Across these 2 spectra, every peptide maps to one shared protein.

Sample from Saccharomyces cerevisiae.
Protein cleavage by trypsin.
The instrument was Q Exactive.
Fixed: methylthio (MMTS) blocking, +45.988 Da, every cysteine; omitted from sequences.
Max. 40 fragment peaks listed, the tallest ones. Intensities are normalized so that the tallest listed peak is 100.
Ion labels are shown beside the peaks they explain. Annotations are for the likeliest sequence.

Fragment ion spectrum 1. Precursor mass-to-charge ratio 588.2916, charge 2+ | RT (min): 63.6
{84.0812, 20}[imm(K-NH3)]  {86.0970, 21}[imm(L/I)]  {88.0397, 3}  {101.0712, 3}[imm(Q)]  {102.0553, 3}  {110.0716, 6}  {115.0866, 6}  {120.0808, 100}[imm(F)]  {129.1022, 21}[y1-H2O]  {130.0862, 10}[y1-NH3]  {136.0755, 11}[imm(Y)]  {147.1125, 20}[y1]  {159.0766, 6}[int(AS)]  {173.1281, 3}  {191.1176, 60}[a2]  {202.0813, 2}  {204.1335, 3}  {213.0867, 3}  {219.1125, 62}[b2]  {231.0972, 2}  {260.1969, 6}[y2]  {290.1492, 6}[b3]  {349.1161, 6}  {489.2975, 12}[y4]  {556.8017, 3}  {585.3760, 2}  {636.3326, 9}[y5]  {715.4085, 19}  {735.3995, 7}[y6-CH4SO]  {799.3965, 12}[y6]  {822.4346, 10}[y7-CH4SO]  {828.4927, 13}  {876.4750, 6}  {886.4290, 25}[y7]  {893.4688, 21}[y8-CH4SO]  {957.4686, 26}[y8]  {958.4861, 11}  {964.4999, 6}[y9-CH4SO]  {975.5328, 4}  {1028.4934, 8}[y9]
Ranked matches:
* FAASYM[+15.9949]TQIK (99%)

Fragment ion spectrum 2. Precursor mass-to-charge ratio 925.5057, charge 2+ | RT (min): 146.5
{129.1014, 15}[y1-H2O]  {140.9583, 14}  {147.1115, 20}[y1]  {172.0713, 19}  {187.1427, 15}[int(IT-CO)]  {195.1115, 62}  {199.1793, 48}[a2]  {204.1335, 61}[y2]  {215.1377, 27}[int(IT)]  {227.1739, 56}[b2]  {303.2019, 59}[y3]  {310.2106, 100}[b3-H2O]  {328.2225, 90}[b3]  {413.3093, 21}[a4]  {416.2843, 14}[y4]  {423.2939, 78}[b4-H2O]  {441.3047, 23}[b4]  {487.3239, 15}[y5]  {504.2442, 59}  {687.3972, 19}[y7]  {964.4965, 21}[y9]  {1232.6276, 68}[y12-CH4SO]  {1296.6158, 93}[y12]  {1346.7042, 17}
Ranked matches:
* IITLLGM[+15.9949]QNYAEALVGK (99%)

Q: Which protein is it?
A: ATP-dependent permease PDR12 (PDR12, Q02785).